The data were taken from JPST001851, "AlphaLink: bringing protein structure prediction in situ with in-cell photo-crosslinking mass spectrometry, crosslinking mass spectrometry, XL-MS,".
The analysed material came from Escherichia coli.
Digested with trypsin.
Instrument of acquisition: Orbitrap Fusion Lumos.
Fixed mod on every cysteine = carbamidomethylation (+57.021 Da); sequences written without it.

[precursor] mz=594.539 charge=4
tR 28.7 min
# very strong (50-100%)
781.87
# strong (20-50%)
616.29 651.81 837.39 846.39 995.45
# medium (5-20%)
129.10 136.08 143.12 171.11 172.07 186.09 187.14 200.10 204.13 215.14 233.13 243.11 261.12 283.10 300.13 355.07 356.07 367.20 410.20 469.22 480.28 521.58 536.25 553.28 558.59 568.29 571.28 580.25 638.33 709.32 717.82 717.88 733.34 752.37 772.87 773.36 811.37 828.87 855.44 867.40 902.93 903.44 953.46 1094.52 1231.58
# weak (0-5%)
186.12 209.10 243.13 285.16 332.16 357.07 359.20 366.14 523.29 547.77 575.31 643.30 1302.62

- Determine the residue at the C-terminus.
  Lysine (K).

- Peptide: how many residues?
  The peptide is 21 residues long.

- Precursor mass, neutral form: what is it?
  Multiplying (m/z − 1.00728) by 4 gives a neutral mass of 2374.127 Da.

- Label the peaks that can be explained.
  638.33 = y5; 752.37 = y6; 867.40 = y7; 995.45 = y8; 1094.52 = y9; 547.77 = y9(2+); 1231.58 = y10; 616.29 = y10(2+); 1302.62 = y11; 651.81 = y11(2+); 733.34 = y12(2+); 781.87 = y13(2+); 521.58 = y13(3+); 846.39 = y14(2+); 902.93 = y15(2+); 953.46 = y16(2+); 171.11 = b2; 285.16 = b3; 571.28 = b6; 129.10 = y1-H2O; 643.30 = y11-NH3(2+); 772.87 = y13-H2O(2+); 773.36 = y13-NH3(2+); 837.39 = y14-H2O(2+); 553.28 = b6-H2O; 143.12 = a2; 172.07 = int. NG; 186.09 = int. AN; 187.14 = int. TI-CO; 209.10 = int. AH; 215.14 = int. TI; 233.13 = int. PY-CO; 243.11 = int. ANG; 243.13 = int. IE; 261.12 = int. PY; 300.13 = int. NGQ; 332.16 = int. PYA; 469.22 = int. PYAH; 568.29 = int. PYAHV; 136.08 = immonium Y; 903.44 = y15(2+) 13C

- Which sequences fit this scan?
  VANGQTIEPYAHVQDNGYRDK
Match confidence: near certain, 99%